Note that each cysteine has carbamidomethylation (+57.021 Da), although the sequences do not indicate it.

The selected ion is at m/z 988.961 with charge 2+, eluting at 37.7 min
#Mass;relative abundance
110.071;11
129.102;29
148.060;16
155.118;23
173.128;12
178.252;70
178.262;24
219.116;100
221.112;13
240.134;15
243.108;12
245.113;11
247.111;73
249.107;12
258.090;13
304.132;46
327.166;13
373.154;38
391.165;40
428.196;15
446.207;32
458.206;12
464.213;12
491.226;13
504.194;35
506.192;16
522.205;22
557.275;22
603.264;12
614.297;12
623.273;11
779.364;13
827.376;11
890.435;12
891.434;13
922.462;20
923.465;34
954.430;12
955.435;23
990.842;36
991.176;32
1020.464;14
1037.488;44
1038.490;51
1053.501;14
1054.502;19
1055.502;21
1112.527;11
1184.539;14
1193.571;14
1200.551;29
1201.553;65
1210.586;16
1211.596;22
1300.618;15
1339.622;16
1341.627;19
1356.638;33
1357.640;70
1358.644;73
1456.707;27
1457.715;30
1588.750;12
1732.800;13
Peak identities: 148.060 y1, 219.116 a2, 240.134 b3-CH4SO, 247.111 b2, 304.132 b3, 327.166 b4-CH4SO, 373.154 b4-H2O, 391.165 b4, 458.206 b5-CH4SO, 464.213 int. YN(deam)GK, 491.226 int. TFNQ, 504.194 b5-H2O, 522.205 b5, 557.275 b6-CH4SO, 603.264 b6-H2O, 614.297 b7-CH4SO, 922.462 y8, 1020.464 y9-NH3, 1037.488 y9, 1038.490 y9 M+1, 1200.551 y10, 1339.622 y12-NH3, 1341.627 b13, 1356.638 y12
Peptide call: M(ox)VGSMVGVYN(deam)GKTFNQVE
Confidence in the match: 0.98
Modifications: oxidation on M1 and deamidation on N10
Elemental formula: C85H133N21O29S2
Monoisotopic mass: 1975.9020 Da
Protein match: Small ribosomal subunit protein uS19 (RPS15, P62841)
Order taken from the database: M1-V2, G7-V8, G11-T13, F14-V17

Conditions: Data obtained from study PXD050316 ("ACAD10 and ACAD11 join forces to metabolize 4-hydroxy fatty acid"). Biological source: Homo sapiens. The study examines how ACAD10 and ACAD11 metabolize 4-hydroxy fatty acids and how ACAD10 is internally cleaved during maturation. This dataset contains proteomic analysis of HA-tagged ACAD10 pulled down from HepG2 cells, used to map the internal cleavage site of ACAD10 by searching with trypsin or GluC (semi-specific) digestion settings. Conditions of this sample: material: cell lysate affinity pull-down; extract: anti-HA pull-down. The proteins underwent Glu-C digestion. Note that the data were acquired on Orbitrap Fusion Lumos with HCD fragmentation.